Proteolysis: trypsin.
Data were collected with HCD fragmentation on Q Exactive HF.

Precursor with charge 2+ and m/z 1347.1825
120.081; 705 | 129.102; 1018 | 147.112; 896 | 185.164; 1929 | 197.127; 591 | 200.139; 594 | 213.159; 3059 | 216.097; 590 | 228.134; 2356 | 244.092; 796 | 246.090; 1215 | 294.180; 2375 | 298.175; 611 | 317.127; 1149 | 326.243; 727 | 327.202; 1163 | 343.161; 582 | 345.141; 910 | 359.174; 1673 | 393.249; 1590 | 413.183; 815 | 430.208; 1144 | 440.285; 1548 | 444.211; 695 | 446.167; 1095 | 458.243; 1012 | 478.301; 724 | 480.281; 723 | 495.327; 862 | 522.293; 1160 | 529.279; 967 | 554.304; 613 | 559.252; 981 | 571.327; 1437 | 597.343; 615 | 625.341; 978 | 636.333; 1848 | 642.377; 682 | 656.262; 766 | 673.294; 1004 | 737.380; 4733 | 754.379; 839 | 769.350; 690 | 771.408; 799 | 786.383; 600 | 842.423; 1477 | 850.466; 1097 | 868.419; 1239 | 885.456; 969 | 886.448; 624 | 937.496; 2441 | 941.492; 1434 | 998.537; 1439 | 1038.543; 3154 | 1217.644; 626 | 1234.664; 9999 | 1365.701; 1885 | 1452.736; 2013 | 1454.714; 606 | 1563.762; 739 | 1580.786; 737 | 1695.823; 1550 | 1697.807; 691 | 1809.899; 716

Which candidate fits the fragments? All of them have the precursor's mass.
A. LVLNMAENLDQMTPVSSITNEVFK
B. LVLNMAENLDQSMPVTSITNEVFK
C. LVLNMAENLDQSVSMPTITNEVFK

(B)
Totals of matched b and y ions: 19 for A, 21 for B and 19 for C.

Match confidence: 99%
Peak labels:
mz,ion
120.081,Imm-F
129.102,y1-H2O
147.112,y1
185.164,a2
197.127,internal PV
200.139,internal LN-CO
213.159,b2
216.097,internal QS
228.134,internal LN
244.092,internal EN
246.090,internal NM
294.180,y2
298.175,internal PVT
317.127,internal NMA
326.243,b3
327.202,internal VLN
343.161,internal NLD
345.141,internal TNE
359.174,internal LNM
393.249,y3
430.208,internal LNMA
440.285,b4
444.211,internal LDQS
446.167,internal NMAE
458.243,internal VLNM
522.293,y4
554.304,b5-NH3
571.327,b5
625.341,b6-NH3
636.333,y5
737.380,y6
754.379,b7-NH3
771.408,b7
850.466,y7
868.419,b8-NH3
885.456,b8
937.496,y8
998.537,b9
1038.543,y9
1217.644,y11-NH3
1234.664,y11
1365.701,y12
1452.736,y13
1563.762,y14-NH3
1580.786,y14
1695.823,y15